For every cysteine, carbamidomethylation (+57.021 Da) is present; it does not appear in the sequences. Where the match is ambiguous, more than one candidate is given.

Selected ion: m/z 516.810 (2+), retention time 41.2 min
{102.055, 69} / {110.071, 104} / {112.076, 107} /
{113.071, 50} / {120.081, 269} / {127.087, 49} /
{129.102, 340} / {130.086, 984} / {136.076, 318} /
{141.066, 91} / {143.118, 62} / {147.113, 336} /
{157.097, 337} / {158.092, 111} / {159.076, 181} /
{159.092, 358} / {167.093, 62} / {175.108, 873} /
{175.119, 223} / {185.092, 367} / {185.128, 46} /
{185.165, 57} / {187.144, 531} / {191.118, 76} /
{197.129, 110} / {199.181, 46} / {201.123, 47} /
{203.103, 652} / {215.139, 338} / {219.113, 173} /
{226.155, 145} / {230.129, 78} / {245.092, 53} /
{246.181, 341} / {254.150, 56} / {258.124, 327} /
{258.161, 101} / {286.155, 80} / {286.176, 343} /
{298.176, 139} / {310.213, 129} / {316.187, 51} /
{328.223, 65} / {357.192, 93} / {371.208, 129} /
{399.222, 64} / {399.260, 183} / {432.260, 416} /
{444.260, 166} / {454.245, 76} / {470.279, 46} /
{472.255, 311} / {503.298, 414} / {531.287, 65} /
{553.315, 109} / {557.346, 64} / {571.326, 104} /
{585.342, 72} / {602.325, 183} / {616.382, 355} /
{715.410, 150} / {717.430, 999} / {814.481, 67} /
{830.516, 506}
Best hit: TTITIAWVK
Certainty: 99%
Elemental formula: C49H81N11O13
Explained intensity: 73%
Cleavages seen: 7 of 8
Organism: Homo sapiens
Neutral mass: 1031.605 Da
Assignments: [(717.430, "y6"), (130.086, "y1-NH3"), (175.108, "a2"), (203.103, "b2"), (187.144, "TI-CO internal"), (830.516, "y7"), (432.260, "y3"), (503.298, "y4"), (185.092, "b2-H2O"), (159.092, "W immonium"), (616.382, "y5"), (286.176, "TIA internal"), (246.181, "y2"), (129.102, "y1-H2O"), (215.139, "TI internal"), (147.113, "y1"), (258.124, "AW internal"), (472.255, "TIAW internal"), (399.260, "ITIA internal"), (298.176, "b3-H2O"), (310.213, "ITI-H2O internal"), (371.208, "IAW internal"), (197.129, "TI-H2O internal"), (258.161, "WV-CO internal"), (357.192, "AWV internal"), (286.155, "WV internal"), (230.129, "AW-CO internal"), (328.223, "ITI internal"), (399.222, "b4-H2O"), (316.187, "b3"), (470.279, "IAWV internal"), (185.128, "IA internal")]

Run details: Sample from Homo sapiens. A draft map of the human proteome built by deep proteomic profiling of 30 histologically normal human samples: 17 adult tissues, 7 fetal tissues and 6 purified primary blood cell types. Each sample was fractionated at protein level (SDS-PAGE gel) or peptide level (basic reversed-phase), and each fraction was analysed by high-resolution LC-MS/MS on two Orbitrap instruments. Sample details: clinical group: histologically normal; time: adult; material: heart; extract: SDS-PAGE gel protein fractionation; method: gel fractionation, LTQ Orbitrap Velos; fraction: 02. The enzyme used for digestion was trypsin. Precursor fragmentation: HCD.